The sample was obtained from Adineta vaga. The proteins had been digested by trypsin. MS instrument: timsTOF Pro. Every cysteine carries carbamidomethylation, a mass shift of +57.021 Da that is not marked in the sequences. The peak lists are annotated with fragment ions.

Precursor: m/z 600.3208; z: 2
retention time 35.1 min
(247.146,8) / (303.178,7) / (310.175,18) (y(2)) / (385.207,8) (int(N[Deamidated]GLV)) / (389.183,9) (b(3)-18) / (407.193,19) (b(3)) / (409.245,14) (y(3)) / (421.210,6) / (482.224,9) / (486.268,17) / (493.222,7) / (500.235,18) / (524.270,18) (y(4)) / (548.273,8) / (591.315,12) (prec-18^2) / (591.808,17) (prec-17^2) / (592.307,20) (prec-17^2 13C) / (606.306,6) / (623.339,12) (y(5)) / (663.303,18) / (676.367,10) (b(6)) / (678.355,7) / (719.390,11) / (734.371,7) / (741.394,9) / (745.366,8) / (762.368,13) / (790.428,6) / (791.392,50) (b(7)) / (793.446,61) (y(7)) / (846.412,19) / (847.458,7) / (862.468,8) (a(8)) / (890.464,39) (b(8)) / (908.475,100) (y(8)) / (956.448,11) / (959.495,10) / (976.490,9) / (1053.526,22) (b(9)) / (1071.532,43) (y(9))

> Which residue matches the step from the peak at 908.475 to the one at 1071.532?
Gap 163.057: tyrosine (Y), residue mass 163.063.

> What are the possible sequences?
KYN[Deamidated]GLVDVYK
Probability: 0.99